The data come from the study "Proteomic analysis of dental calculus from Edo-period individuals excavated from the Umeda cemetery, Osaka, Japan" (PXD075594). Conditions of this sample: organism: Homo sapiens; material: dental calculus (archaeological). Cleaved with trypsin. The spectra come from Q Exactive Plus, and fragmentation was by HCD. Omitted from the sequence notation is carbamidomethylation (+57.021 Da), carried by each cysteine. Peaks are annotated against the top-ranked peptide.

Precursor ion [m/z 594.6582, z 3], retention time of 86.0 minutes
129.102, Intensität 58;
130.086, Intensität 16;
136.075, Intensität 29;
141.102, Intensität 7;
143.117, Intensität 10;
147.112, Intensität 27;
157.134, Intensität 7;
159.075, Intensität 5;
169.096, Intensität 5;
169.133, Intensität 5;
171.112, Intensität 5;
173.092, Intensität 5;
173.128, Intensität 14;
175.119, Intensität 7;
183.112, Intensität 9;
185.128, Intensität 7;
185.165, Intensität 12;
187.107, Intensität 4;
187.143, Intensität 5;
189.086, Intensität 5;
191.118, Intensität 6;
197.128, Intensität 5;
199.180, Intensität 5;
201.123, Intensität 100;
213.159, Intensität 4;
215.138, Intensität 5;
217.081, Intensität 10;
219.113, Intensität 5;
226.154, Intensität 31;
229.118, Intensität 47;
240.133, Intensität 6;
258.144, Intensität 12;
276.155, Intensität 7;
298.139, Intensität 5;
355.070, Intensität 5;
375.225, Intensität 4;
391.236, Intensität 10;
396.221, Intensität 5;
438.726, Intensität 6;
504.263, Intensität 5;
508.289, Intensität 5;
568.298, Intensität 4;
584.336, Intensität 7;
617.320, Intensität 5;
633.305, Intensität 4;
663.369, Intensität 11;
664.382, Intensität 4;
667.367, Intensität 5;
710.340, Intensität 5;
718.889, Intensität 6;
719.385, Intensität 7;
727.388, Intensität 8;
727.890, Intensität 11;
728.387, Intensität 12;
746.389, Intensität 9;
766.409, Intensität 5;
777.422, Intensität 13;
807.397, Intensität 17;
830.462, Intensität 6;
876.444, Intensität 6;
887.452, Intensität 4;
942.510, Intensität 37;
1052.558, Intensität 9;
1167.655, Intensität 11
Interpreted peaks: 201.123 [a2+] | 129.102 [y1-H2O+] | 229.118 [b2+] | 942.510 [y8+] | 226.154 [internal PK] | 147.112 [y1+] | 130.086 [y1-NH3+] | 777.422 [y14++] | 728.387 [y6-H2O+] | 258.144 [y2-H2O+] | 185.165 [internal LV-CO] | 727.890 [y13++] | 663.369 [y12++] | 1167.655 [y10+] | 217.081 [internal ES] | 746.389 [y6+] | 276.155 [y2+] | 141.102 [internal AP-CO] | 719.385 [y13-NH3++] | 584.336 [y10++] | 718.889 [y13-H2O++] | 197.128 [internal PV] | 159.075 [internal SA] | 169.096 [internal AP] | 189.086 [internal ES-CO] | 504.263 [y4+] | 169.133 [internal PV-CO] | 667.367 [internal PVLEQ[Deamidated]V] | 568.298 [internal PVLEQ[Deamidated]] | 375.225 [y3+] | 633.305 [y5+] | 213.159 [internal LV]
Proposed peptide: DLVESAPKPVLEQ[Deamidated]VEK
Reliability: 99%
Modifications: deamidation on Q13; Error: +3.9 ppm; Intensity explained: 68%; Order taken from the database: D1-L2, S5-A6, P7-K8, P9-V10